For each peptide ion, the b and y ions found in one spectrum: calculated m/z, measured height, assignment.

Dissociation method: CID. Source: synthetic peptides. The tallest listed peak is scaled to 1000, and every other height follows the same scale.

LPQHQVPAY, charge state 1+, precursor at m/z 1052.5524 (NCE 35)
476.262 ; intensité 70 "b4" / 604.320 ; intensité 150 "b5" / 703.389 ; intensité 1000 "b6" / 714.357 ; intensité 130 "y6" /
800.441 ; intensité 10 "b7" / 842.416 ; intensité 20 "y7" / 871.478 ; intensité 90 "b8" / 939.468 ; intensité 20 "y8"

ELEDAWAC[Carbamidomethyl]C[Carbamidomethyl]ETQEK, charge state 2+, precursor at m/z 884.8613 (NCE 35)
276.155 ; intensité 20 "y2" / 372.177 ; intensité 10 "b3" / 404.214 ; intensité 40 "y3" / 487.203 ; intensité 30 "b4" /
505.262 ; intensité 100 "y4" / 513.205 ; intensité 20 "y8++" / 558.241 ; intensité 100 "b5" / 606.245 ; intensité 20 "y9++" /
634.304 ; intensité 60 "y5" / 641.763 ; intensité 20 "y10++" / 699.277 ; intensité 50 "y11++" / 744.320 ; intensité 190 "b6" /
763.798 ; intensité 100 "y12++" / 794.335 ; intensité 220 "y6" / 815.357 ; intensité 160 "b7" / 954.366 ; intensité 610 "y7" /
975.388 ; intensité 60 "b8" / 1025.403 ; intensité 1000 "y8" / 1135.418 ; intensité 20 "b9" / 1211.482 ; intensité 470 "y9" /
1264.461 ; intensité 50 "b10" / 1282.519 ; intensité 90 "y10" / 1365.509 ; intensité 30 "b11" / 1397.546 ; intensité 90 "y11" /
1493.567 ; intensité 40 "b12" / 1526.589 ; intensité 20 "y12" / 1622.610 ; intensité 30 "b13"

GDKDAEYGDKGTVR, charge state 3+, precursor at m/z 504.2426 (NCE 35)
175.119 ; intensité 30 "y1" / 244.111 ; intensité 20 "b5++" / 301.151 ; intensité 20 "b3" / 366.704 ; intensité 40 "y7++" /
375.235 ; intensité 30 "y3" / 448.235 ; intensité 1000 "y8++" / 487.215 ; intensité 20 "b5" / 512.757 ; intensité 30 "y9++" /
540.236 ; intensité 10 "b10++" / 548.275 ; intensité 210 "y10++" / 560.352 ; intensité 80 "y5" / 605.789 ; intensité 470 "y11++" /
616.257 ; intensité 190 "b6" / 668.804 ; intensité 10 "b13++" / 669.836 ; intensité 100 "y12++" / 675.378 ; intensité 30 "y6" /
732.400 ; intensité 70 "y7" / 779.321 ; intensité 40 "b7" / 836.342 ; intensité 10 "b8" / 895.463 ; intensité 30 "y8" /
951.369 ; intensité 50 "b9"

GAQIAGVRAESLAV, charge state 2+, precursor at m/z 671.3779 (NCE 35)
257.124 ; intensité 23 "b3" / 302.207 ; intensité 23 "y3" / 370.208 ; intensité 45 "b4" / 389.239 ; intensité 45 "y4" /
412.741 ; intensité 23 "b9++" / 422.748 ; intensité 11 "y8++" / 441.246 ; intensité 57 "b5" / 477.262 ; intensité 45 "b10++" /
498.267 ; intensité 23 "b6" / 518.282 ; intensité 34 "y5" / 520.778 ; intensité 159 "b11++" / 577.320 ; intensité 386 "b12++" /
589.319 ; intensité 45 "y6" / 597.336 ; intensité 91 "b7" / 607.349 ; intensité 34 "y12++" / 612.838 ; intensité 1000 "b13++" /
642.867 ; intensité 45 "y13++" / 745.420 ; intensité 136 "y7" / 753.437 ; intensité 80 "b8" / 824.474 ; intensité 57 "b9" /
844.489 ; intensité 34 "y8" / 901.510 ; intensité 136 "y9" / 953.516 ; intensité 193 "b10" / 972.547 ; intensité 80 "y10" /
1040.548 ; intensité 91 "b11" / 1153.632 ; intensité 91 "b12" / 1224.670 ; intensité 11 "b13"

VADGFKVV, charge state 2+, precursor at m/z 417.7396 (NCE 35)
171.113 ; intensité 340 "b2" / 217.155 ; intensité 30 "y2" / 246.663 ; intensité 50 "y4++" / 286.140 ; intensité 300 "b3" /
332.687 ; intensité 20 "y6++" / 343.161 ; intensité 30 "b4" / 345.250 ; intensité 100 "y3" / 359.200 ; intensité 60 "b7++" /
368.205 ; intensité 30 "y7++" / 490.230 ; intensité 40 "b5" / 492.318 ; intensité 60 "y4" / 549.340 ; intensité 160 "y5" /
618.325 ; intensité 60 "b6" / 664.366 ; intensité 1000 "y6" / 717.393 ; intensité 370 "b7" / 735.404 ; intensité 120 "y7"